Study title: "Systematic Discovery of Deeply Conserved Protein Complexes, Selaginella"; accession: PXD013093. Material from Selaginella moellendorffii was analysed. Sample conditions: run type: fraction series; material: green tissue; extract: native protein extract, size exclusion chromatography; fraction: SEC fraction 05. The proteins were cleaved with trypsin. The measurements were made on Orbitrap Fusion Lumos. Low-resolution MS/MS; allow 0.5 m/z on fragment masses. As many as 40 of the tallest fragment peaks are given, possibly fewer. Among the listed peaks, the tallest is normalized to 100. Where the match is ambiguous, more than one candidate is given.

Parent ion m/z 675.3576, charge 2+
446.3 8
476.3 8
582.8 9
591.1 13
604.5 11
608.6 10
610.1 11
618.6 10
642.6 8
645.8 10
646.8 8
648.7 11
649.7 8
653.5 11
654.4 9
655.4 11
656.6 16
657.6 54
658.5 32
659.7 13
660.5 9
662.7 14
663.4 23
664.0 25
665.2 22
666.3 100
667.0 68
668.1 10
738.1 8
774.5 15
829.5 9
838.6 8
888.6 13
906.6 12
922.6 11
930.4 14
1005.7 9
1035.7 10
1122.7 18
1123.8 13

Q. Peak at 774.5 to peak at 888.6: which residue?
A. Gap: 114.1 | Match: asparagine (N) | Residue mass: 114.0

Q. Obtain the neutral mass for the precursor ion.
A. 1348.701 Da = 2 × (m/z − 1.00728).

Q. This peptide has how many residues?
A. 13 residues in total.

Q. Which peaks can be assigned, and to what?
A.
446.3 → y4
604.5 → y6
774.5 → y8
888.6 → y9
1035.7 → y10
1122.7 → y11
1005.7 → b10
666.3 → parent-18^2+
1123.8 → y11 M+1

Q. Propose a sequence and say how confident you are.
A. INSFNVASATPTK, probability 0.99

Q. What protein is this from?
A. BZIP domain-containing protein (SELMODRAFT_34663, D8RTK0), residues 64 to 76.

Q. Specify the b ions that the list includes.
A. b10.